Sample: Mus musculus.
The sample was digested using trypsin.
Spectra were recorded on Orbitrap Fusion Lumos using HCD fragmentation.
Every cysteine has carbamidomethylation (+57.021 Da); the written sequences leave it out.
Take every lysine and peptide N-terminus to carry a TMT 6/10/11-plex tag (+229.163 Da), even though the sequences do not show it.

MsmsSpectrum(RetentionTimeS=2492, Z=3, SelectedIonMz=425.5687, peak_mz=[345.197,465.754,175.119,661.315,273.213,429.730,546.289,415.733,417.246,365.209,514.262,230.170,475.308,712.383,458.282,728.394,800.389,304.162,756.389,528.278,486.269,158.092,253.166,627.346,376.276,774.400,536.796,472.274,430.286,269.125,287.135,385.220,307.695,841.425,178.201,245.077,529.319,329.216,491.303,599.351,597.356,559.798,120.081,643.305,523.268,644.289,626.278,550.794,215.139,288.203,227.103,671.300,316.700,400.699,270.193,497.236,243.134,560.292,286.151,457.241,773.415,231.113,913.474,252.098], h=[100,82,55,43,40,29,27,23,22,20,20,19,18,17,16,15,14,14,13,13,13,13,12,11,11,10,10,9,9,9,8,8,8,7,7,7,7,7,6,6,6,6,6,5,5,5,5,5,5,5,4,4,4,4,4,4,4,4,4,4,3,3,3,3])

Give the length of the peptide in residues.
It contains 8 residues.

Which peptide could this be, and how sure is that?
DLRDELER, secure, 99%

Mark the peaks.
y1 at 175.119, y2 at 304.162, y3 at 417.246, y4 at 546.289, y5 at 661.315, y7 2+ at 465.754, b1 at 345.197, b2 at 458.282, b3 2+ at 307.695, b4 2+ at 365.209, b5 2+ at 429.730, b6 2+ at 486.269, b7 2+ at 550.794, y1-NH3 at 158.092, y2-H2O at 286.151, y2-NH3 at 287.135, y4-H2O at 528.278, y5-H2O at 643.305, y5-NH3 at 644.289, y6-NH3 at 800.389, y6-NH3 2+ at 400.699, y7-NH3 at 913.474, y7-NH3 2+ at 457.241, b3-NH3 at 597.356, b4-NH3 at 712.383, b5-NH3 at 841.425, a2 at 430.286, internal EL-CO at 215.139, internal EL at 243.134, internal DE at 245.077, internal LR at 270.193, internal LRD at 385.220, internal LRDE at 514.262, whole tag at 230.170

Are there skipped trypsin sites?
Cleavage did not occur after R3; the total is 1.

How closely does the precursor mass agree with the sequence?
Compared with the calculated m/z (425.5682), the error amounts to +1.1 ppm.

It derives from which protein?
GTPase IMAP family member 4 (Gimap4, Q99JY3), residues 265 to 272.